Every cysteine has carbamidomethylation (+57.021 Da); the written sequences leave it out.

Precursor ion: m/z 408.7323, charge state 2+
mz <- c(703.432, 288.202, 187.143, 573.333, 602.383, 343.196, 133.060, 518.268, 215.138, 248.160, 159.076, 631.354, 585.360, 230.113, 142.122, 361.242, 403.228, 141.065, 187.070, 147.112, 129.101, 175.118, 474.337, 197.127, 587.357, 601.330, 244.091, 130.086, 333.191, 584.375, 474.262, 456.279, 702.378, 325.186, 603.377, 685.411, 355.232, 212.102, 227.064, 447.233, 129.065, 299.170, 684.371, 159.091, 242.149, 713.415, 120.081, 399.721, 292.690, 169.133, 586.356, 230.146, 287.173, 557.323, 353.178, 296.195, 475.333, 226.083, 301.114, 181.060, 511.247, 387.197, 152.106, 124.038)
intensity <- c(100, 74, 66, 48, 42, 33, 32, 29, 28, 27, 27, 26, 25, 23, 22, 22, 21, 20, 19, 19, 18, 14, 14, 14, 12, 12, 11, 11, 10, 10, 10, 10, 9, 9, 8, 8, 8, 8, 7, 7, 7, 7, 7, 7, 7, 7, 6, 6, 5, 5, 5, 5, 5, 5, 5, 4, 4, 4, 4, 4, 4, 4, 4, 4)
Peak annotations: y1 at 175.118; y2 at 288.202; y3 at 403.228; y4 at 474.262; b2 at 230.113; b3 at 343.196; b2-18 at 212.102; b3-18 at 325.186; b5-18 at 511.247; prec-18^2+ at 399.721
Candidate sequences:
- QTIADLR (confidence 98%)
Error: -0.1 ppm | Share of listed intensity explained: 19% | Cleavages seen: 5 of 6 | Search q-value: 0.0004 | Protein match: Rho-associated protein kinase let-502 (let-502, P92199) | Position in protein: 816-822 | Precursor neutral mass: 815.450 Da | Residues whose order the peaks leave open: Q1-T2

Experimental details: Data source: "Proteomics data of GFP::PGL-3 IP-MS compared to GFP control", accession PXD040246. Organism: Caenorhabditis elegans. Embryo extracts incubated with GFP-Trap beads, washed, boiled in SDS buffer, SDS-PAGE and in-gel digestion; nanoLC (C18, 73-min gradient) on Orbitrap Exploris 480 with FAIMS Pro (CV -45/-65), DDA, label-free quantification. Sample details: material: embryos; treatment: heat stress (26 °C); extract: GFP-Trap immunoprecipitation. Protein digestion was performed with trypsin. Peptides were fragmented with HCD and the spectra were recorded on Orbitrap Exploris 480.